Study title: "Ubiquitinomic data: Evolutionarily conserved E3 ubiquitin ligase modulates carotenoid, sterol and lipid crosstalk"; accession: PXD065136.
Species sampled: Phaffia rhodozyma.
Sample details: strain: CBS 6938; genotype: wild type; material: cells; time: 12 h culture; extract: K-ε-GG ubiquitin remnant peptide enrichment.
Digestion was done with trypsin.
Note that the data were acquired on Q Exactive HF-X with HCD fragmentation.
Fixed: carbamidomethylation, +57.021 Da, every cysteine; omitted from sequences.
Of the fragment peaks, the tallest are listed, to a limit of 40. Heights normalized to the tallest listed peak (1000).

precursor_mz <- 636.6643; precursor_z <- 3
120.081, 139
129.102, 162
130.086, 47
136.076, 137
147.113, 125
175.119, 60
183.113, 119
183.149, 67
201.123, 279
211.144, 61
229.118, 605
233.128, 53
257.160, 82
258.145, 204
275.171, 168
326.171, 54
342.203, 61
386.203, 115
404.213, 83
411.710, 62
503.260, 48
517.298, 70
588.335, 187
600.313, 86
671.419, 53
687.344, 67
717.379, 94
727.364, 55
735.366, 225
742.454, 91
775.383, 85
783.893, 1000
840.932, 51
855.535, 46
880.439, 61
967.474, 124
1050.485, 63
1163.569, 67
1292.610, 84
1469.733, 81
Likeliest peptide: IDLPPYK(+114.04)SYEALEQK (99%)
Modifications: a diglycine remnant of ubiquitin on K7
Molecular formula: C87H134N20O28
Monoisotopic mass: 1906.9676 Da
Share of listed intensity explained: 82%
Cleavages seen: 11 of 14
Protein: E3 ubiquitin-protein ligase (A0A0F7SQ62)
Protein positions: 820-834
Organism: Phaffia rhodozyma
Peaks accounted for:
m/z 129.102: y1-H2O
m/z 130.086: y1-NH3
m/z 136.076: Imm-Y
m/z 147.113: y1
m/z 183.149: LP-CO internal
m/z 201.123: a2
m/z 211.144: LP internal
m/z 229.118: b2
m/z 257.160: y2-H2O
m/z 258.145: y2-NH3
m/z 275.171: y2
m/z 326.171: DLP internal
m/z 342.203: b3
m/z 386.203: y3-H2O
m/z 404.213: y3
m/z 503.260: PYK(+114.04) internal
m/z 517.298: y4
m/z 588.335: y5
m/z 600.313: PPYK(+114.04) internal
m/z 687.344: b11-H2O^2
m/z 717.379: y6
m/z 735.366: y11^2
m/z 775.383: y12-NH3^2
m/z 783.893: y12^2
m/z 880.439: y7
m/z 967.474: y8
m/z 1469.733: y11